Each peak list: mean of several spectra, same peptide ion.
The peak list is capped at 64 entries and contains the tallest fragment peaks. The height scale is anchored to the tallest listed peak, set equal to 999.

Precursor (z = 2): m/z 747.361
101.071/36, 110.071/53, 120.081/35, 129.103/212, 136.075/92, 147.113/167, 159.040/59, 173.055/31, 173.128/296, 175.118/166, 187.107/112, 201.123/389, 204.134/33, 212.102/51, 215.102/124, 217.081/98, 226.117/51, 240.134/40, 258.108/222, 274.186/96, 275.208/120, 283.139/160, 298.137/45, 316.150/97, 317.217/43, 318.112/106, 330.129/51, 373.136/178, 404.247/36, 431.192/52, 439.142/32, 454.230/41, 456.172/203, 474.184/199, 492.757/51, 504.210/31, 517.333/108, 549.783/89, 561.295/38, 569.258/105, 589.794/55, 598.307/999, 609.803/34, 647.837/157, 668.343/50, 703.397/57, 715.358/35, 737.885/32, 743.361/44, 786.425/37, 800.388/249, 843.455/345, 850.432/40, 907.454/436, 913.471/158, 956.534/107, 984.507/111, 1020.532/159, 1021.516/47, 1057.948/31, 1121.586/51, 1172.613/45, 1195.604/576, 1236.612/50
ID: [Carbamyl]-DVDTLGM[Oxidation]ADIEKK
Probability: 0.99
PTMs: carbamylation on the N-terminus and oxidation on M7 | Calculated mass: 1492.7079 Da | Protein: Dihydrolipoyllysine-residue succinyltransferase component of 2-oxoglutarate dehydrogenase complex (sucB, P0AFG6) | Residues: 286-298 | Taxon: Escherichia coli | Residues the ladder does not order: A8-D9
Matched peaks: 147.113: y1, 275.208: y2, 404.247: y3, 517.333: y4, 703.397: y6, 850.432: y7, 907.454: y8, 454.230: y8++, 1020.532: y9, 1121.586: y10, 561.295: y10++, 1236.612: y11, 668.343: y12++, 159.040: b1, 258.108: b2, 373.136: b3, 474.184: b4, 129.103: y1-H2O, 786.425: y7-CH4SO, 843.455: y8-CH4SO, 956.534: y9-CH4SO, 1172.613: y11-CH4SO, 609.803: y11-H2O++, 456.172: b4-H2O, 569.258: b5-H2O, 715.358: precursor-CH4SO++, 298.137: int VDT-H2O, 316.150: int VDT

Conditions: The sample was taken from Escherichia coli. Tandem mass spectra were obtained by HCD.